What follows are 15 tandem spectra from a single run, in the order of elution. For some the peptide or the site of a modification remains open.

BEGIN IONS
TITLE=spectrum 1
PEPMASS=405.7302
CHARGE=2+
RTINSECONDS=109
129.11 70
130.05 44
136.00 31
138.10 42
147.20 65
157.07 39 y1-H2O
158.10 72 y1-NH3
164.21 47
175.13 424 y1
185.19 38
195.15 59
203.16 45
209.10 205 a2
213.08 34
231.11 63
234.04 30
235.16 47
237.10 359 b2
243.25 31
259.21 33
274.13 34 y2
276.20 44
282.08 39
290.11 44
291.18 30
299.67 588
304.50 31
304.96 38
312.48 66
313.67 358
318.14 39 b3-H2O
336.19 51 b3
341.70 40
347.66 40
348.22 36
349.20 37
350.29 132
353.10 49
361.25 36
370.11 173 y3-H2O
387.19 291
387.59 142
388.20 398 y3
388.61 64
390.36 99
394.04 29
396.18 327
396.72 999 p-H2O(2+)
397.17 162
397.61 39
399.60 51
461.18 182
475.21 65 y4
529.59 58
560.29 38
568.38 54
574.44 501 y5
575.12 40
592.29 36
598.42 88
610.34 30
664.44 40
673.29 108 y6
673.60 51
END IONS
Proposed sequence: HVVSNVR (90%)

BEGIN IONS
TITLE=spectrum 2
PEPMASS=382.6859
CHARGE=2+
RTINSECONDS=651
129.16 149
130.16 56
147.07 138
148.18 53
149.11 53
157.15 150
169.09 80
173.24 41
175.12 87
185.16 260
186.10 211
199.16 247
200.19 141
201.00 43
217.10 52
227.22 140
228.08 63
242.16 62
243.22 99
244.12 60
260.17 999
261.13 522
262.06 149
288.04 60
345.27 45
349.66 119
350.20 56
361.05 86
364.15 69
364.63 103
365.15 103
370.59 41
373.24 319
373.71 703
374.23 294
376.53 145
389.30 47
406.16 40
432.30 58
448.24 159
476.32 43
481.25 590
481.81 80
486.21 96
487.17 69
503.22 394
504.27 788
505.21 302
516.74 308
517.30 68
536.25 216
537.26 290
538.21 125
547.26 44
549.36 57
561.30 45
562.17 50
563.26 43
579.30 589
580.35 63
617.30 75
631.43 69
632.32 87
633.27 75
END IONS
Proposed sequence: no peptide assigned

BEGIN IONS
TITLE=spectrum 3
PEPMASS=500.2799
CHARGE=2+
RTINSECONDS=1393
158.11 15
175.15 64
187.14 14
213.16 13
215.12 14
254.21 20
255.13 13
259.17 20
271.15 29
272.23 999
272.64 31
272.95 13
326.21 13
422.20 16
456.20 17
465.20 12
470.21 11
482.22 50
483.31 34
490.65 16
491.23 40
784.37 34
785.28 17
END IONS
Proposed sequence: unknown

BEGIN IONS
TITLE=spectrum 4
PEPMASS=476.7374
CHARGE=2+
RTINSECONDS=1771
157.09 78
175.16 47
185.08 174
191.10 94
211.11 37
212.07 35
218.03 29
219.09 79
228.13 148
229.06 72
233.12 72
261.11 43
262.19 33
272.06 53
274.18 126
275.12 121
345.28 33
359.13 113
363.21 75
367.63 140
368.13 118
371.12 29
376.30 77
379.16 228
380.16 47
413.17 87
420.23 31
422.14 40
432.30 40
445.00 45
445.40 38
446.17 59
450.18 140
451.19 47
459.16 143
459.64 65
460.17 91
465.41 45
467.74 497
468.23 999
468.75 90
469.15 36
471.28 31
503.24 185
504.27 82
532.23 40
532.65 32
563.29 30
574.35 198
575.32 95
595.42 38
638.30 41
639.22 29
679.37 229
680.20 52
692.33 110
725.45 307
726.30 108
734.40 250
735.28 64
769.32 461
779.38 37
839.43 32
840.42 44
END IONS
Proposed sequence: unassigned

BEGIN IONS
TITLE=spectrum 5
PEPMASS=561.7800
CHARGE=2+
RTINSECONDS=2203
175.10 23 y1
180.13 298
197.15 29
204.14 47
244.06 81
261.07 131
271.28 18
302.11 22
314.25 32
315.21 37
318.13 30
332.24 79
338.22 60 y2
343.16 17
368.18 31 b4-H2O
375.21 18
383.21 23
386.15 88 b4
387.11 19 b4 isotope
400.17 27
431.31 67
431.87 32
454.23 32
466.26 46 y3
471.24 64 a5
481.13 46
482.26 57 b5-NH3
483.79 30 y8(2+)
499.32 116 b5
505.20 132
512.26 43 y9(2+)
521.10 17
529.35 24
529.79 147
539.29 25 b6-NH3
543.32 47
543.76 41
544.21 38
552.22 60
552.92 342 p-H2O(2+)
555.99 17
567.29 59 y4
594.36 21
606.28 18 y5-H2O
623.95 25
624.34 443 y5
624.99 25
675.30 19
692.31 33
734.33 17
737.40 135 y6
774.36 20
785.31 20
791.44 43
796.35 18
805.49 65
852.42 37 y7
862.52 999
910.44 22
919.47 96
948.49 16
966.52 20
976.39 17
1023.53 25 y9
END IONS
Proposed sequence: VGNDIGTQYR (98%)

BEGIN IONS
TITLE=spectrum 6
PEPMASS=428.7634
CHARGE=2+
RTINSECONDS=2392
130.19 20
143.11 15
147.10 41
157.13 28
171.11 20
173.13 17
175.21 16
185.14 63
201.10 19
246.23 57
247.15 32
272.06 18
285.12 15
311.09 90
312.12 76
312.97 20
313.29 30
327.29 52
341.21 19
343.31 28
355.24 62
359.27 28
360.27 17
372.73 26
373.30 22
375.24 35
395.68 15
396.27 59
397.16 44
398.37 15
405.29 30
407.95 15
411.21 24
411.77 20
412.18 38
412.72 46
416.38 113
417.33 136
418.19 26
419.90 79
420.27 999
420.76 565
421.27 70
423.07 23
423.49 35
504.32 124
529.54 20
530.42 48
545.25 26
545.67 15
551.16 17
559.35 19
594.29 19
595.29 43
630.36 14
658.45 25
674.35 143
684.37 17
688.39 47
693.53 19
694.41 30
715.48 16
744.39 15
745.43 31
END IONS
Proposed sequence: unassigned

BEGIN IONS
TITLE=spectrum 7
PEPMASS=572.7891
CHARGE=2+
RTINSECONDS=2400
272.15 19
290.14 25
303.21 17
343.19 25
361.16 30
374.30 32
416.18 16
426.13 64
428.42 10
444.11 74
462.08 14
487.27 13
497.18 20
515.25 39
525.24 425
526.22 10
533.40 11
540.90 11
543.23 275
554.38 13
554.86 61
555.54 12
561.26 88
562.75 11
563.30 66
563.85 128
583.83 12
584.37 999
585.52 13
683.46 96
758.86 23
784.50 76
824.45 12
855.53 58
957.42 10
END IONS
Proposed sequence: unidentified

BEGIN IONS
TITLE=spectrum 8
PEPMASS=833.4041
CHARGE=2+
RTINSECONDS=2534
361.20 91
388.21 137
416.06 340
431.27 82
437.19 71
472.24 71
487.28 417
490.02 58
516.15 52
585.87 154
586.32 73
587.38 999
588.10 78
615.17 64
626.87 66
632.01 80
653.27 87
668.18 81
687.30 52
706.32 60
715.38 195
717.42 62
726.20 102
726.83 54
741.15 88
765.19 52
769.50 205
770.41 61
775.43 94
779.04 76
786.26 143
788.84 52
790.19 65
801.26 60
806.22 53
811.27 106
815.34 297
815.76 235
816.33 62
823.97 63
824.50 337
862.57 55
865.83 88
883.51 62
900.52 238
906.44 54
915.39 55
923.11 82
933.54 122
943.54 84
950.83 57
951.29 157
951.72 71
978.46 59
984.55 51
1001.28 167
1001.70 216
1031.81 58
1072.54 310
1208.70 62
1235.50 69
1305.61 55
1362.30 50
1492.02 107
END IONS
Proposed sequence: unidentified

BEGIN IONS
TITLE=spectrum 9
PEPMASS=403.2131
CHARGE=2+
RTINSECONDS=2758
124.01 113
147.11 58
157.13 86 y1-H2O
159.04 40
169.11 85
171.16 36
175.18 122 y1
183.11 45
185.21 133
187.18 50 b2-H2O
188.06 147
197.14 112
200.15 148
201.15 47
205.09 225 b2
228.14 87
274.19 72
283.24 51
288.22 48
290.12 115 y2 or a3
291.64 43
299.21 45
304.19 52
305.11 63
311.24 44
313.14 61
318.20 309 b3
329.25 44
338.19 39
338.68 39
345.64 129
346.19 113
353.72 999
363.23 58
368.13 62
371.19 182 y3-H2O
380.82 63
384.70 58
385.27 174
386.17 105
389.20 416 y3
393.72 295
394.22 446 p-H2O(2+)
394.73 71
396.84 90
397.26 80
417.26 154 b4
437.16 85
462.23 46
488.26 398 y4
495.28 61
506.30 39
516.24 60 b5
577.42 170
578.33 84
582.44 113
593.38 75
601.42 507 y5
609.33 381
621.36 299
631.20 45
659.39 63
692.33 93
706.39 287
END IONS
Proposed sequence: GM[Oxidation]LVVDR (85%) / anything else (15%)

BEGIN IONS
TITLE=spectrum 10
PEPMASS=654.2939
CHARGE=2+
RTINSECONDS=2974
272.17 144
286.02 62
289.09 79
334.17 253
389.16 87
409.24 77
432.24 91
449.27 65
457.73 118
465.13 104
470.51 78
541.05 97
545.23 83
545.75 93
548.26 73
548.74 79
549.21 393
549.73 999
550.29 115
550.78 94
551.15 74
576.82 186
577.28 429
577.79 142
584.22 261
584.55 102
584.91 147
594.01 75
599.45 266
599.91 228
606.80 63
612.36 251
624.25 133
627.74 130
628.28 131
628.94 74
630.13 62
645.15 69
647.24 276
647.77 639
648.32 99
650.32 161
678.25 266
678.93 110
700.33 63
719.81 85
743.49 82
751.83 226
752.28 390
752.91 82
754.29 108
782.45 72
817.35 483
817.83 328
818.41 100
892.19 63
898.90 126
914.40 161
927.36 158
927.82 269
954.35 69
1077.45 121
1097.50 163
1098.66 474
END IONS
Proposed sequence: no confident match

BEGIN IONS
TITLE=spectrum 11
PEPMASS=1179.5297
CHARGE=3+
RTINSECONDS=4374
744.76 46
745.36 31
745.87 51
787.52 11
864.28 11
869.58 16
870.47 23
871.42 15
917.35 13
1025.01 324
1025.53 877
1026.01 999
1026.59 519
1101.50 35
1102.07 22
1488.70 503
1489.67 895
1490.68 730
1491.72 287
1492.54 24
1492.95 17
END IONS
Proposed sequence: no peptide assigned

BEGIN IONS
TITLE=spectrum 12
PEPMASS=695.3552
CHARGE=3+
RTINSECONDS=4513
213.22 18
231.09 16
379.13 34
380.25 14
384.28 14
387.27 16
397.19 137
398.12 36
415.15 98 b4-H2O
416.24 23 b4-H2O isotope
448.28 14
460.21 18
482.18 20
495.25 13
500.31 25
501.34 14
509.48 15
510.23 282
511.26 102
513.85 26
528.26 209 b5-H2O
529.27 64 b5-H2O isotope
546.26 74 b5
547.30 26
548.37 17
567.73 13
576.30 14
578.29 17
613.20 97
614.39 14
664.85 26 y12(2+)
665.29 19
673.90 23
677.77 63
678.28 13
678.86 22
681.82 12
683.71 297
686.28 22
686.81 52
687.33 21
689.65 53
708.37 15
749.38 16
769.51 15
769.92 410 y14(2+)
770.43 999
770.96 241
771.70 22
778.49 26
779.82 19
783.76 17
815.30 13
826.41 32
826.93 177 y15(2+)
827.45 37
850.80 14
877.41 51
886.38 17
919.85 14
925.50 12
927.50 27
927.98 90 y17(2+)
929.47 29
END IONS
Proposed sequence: ETTTLPINQLASSHDSTLR (90%)

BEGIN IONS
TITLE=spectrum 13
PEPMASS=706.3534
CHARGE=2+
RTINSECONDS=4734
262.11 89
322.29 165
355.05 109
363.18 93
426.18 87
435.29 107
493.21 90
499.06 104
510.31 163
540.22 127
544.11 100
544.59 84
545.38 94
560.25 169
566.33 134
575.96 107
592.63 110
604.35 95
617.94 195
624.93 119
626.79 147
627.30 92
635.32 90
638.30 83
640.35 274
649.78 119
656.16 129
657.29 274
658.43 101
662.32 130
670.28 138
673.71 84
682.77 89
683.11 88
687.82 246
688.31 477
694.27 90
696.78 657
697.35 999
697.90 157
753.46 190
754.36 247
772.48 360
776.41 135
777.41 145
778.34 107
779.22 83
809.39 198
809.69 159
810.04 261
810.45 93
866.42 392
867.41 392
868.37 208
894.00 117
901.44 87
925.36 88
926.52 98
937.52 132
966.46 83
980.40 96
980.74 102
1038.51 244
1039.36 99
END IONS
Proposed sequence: none found

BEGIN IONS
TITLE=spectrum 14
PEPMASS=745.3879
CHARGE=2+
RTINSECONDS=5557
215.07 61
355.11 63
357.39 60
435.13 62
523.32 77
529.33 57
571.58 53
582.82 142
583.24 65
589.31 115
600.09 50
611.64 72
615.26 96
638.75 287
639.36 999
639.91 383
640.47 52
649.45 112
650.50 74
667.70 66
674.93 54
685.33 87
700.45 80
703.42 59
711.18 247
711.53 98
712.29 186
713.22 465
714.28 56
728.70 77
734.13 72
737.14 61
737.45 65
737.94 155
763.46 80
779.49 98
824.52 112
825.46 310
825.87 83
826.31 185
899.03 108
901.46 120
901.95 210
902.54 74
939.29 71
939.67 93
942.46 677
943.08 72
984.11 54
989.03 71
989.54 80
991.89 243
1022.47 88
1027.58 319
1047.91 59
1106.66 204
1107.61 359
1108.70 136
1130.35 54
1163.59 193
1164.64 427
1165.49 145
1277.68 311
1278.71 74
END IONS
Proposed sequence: no reliable match

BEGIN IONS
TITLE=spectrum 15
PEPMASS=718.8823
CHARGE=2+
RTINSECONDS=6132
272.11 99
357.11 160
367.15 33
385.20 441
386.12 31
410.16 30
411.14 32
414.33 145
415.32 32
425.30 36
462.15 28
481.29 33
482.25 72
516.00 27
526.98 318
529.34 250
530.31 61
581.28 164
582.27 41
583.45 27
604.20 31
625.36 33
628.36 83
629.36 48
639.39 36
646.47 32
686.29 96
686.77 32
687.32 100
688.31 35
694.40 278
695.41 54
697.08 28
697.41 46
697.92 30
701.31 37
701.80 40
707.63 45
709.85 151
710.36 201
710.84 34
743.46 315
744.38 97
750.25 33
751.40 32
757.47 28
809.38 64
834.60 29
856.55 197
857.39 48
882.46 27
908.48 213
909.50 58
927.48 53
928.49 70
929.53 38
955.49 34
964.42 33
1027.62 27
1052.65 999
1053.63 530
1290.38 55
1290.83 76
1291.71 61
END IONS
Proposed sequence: no peptide assigned

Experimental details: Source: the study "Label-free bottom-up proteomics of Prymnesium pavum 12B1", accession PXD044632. The sample was prepared from Prymnesium parvum. Protease for the digest: trypsin. Acquired on Orbitrap Fusion with CID. Fragment masses are of low resolution, good to about 0.5 m/z.